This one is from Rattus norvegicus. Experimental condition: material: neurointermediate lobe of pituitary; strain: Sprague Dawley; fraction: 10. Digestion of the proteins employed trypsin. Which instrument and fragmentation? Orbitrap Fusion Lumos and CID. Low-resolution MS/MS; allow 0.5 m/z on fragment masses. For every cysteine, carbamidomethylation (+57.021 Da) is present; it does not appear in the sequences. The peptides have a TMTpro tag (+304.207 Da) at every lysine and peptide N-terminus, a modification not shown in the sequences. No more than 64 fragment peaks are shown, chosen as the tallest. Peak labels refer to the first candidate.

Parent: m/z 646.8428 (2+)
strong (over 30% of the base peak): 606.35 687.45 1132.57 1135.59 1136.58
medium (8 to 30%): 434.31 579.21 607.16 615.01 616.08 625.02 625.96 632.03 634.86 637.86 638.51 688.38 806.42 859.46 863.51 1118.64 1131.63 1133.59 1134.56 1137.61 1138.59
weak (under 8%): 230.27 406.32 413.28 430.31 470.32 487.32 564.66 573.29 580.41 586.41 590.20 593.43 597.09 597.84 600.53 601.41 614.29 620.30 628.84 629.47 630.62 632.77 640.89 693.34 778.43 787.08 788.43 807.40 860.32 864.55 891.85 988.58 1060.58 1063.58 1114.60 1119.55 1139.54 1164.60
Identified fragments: y4 (430.31); y5 +G (487.32); y6 +L (600.53); y7 +S (687.45); y9 +GD (859.46); b1 +E (434.31); b3 +GD (606.35); b4 +S (693.34); b5 +L (806.42); b6 +G (863.51); b9 +PGT (1118.64); y4-NH3 (413.28); y5-NH3 (470.32); b5-H2O (788.43); a1 (406.32); a5 (778.43); precursor-H2O²⁺ (637.86); y6 13C (601.41); b3 13C (607.16); y7 13C (688.38); b5 13C (807.40); y9 13C (860.32); b6 13C (864.55); b9 13C (1119.55)
Possible identities:
* EGDSLGPGTR: 0.99
Modifications: only the fixed ones; Elemental formula: C47[13C]7H90N14[15N]2O20; Monoisotopic mass: 1291.6693 Da; Precursor mass error: +1.4 ppm; Matched intensity: 48%; Bonds covered: 6 of 9; Species: Rattus norvegicus; Residues whose order the peaks leave open: G2-D3, P7-T9